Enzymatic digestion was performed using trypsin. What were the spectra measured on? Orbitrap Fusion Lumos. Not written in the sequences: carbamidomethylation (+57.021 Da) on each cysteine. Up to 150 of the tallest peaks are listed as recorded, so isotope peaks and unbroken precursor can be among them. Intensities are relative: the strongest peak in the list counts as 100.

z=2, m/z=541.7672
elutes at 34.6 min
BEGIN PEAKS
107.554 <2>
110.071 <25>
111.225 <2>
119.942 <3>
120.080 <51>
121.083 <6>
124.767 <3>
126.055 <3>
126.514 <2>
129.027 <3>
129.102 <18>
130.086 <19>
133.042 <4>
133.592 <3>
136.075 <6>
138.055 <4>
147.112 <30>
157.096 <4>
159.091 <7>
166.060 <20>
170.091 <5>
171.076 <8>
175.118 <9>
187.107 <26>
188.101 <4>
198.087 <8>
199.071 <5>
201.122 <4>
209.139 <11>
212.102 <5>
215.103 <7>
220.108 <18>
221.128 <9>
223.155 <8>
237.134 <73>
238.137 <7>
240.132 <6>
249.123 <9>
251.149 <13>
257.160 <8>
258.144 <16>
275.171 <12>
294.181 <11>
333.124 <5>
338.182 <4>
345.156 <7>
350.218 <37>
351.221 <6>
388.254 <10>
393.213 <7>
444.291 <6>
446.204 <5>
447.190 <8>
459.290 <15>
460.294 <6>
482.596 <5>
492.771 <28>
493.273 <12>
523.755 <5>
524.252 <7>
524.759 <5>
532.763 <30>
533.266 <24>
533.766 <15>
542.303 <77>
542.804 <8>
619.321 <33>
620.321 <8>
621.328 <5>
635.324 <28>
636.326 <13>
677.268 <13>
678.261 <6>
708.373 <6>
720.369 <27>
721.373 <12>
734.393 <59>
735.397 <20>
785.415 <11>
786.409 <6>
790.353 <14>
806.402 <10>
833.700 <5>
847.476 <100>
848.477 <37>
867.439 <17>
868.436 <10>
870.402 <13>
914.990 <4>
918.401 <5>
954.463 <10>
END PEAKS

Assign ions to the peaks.
120.080 → immonium F
121.083 → immonium F iso1
129.102 → y1-H2O
130.086 → y1-NH3
133.042 → immonium C(cam)
147.112 → y1
188.101 → a2
198.087 → b2-H2O
199.071 → b2-NH3
257.160 → y2-H2O
258.144 → y2-NH3
275.171 → y2
333.124 → int. TCA
345.156 → b3-H2O
388.254 → y3
446.204 → b4-H2O
447.190 → b4-NH3
459.290 → y4
460.294 → y4 iso1
532.763 → p-H2O++
533.266 → p-H2O++ iso1
533.766 → p-H2O++ iso2
619.321 → y5
620.321 → y5 iso1
621.328 → y5 iso2
677.268 → b6-H2O
678.261 → b6-NH3
720.369 → y6
721.373 → y6 iso1
790.353 → b7-H2O
867.439 → y7
868.436 → y7 iso1
954.463 → y8

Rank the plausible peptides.
QSFTCALQK 0.99
Apparently also in the isolation window: VHLVGQGAFR (2+, m/z 542.31): y1 175.118, b2 237.134, b3 350.218, y6 635.324, y7 734.393, y8 847.476